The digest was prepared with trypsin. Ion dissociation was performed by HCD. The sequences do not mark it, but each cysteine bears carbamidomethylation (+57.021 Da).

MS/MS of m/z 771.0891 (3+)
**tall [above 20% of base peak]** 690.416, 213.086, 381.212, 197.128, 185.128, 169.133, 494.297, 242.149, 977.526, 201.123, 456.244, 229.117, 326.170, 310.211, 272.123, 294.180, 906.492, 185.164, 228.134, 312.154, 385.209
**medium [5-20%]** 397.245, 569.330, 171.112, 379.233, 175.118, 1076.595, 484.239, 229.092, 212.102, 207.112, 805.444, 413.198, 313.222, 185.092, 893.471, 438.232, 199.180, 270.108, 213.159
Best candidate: AIGVDLLNNPDLVATDPVISFK, 99%
Modifications: none
Chemical formula: C105H171N25O33
Precursor error: -0.7 ppm
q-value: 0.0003
Measured neutral mass: 2310.245 Da
Annotation: 690.416 -> y6 | 213.086 -> int(PD) | 381.212 -> y3 | 197.128 -> int(PV) | 185.128 -> b2 | 169.133 -> int(PV-CO) | 494.297 -> y4 | 242.149 -> b3 | 977.526 -> y9 | 201.123 -> int(IS) | 456.244 -> b5 | 229.117 -> int(DL) | 326.170 -> int(PDL) | 310.211 -> int(PVI) | 272.123 -> int(GVD) | 294.180 -> y2 | 906.492 -> y8 | 185.164 -> int(LV-CO) | 228.134 -> int(LN) | 312.154 -> int(DPV) | 385.209 -> int(IGVD) | 397.245 -> int(PVIS) | 569.330 -> b6 | 171.112 -> int(IG) | 1076.595 -> y10 | 229.092 -> int(NN) | 212.102 -> int(NP) | 805.444 -> y7 | 185.092 -> int(PD-CO) | 893.471 -> b9-NH3 | 438.232 -> b5-H2O | 213.159 -> int(LV)